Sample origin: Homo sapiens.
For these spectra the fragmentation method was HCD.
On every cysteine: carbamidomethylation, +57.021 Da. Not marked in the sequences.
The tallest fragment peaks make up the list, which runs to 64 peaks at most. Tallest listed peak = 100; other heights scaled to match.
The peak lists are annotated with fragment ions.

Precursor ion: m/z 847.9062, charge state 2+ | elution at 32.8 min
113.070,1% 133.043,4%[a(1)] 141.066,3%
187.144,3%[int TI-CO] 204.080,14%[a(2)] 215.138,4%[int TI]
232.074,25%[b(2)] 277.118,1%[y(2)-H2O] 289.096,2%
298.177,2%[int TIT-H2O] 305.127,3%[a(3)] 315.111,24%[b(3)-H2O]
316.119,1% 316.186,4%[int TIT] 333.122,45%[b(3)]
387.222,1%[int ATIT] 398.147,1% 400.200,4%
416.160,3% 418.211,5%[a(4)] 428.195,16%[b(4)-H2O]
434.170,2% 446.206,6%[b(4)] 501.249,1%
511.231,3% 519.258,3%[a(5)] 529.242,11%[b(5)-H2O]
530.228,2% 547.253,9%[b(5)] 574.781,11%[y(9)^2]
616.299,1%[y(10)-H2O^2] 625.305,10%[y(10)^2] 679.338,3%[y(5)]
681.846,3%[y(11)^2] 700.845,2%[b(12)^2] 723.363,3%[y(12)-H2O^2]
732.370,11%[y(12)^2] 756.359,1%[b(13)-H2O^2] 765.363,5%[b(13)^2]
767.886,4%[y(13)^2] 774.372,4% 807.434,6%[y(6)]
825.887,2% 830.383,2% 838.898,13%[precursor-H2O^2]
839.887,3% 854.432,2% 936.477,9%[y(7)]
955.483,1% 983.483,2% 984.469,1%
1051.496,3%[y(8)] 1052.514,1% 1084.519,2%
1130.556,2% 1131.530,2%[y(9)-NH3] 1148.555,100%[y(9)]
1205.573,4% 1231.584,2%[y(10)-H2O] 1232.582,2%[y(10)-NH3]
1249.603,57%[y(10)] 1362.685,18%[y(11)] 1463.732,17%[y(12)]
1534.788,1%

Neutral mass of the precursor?
1693.798 Da, calculated as (m/z − 1.00728) × 2.

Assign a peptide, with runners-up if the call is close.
{"CATITPDEKRVEEF": "99%"}

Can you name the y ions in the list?
y5, y6, y7, y8, y9, y10, y11, y12 and y13.